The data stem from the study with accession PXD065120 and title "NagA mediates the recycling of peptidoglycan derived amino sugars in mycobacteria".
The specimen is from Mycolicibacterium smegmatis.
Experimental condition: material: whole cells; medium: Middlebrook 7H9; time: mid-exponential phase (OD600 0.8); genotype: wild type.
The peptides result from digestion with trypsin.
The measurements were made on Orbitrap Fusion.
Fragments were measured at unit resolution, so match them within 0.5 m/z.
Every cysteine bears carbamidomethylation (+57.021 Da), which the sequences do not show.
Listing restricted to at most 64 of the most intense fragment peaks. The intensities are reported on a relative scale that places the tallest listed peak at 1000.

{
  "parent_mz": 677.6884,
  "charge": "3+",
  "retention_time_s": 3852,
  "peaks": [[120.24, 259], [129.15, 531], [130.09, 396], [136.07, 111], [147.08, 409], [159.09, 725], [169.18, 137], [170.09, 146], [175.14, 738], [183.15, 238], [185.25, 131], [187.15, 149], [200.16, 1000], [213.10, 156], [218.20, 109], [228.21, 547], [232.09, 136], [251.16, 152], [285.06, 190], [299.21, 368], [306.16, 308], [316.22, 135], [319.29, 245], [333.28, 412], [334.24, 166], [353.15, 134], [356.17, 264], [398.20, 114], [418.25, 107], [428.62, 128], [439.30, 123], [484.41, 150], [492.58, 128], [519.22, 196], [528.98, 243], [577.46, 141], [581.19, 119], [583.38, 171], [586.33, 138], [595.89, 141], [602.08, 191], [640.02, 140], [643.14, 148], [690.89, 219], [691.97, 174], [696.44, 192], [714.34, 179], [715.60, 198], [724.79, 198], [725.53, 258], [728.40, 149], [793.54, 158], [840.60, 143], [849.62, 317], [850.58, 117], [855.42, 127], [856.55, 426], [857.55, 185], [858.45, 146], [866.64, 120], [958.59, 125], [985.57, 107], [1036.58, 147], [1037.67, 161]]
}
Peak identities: 120.24 is immonium F, 129.15 is y1-H2O, 147.08 is y1, 159.09 is immonium W, 200.16 is a2, 228.21 is b2, 299.21 is b3, 316.22 is y2-NH3, 333.28 is y2, 418.25 is a4, 519.22 is y3, 583.38 is b5, 690.89 is b13-H2O²⁺, 696.44 is b6, 840.60 is b15-H2O²⁺, 849.62 is b15²⁺, 856.55 is y6, 857.55 is y6 iso1, 866.64 is y14²⁺, 958.59 is y16²⁺
Suggested sequence: NLAFHLGGHINHSIWWK as its M+1 isotope (0.75)
Measured neutral mass: 2030.043 Da (M+1 peak)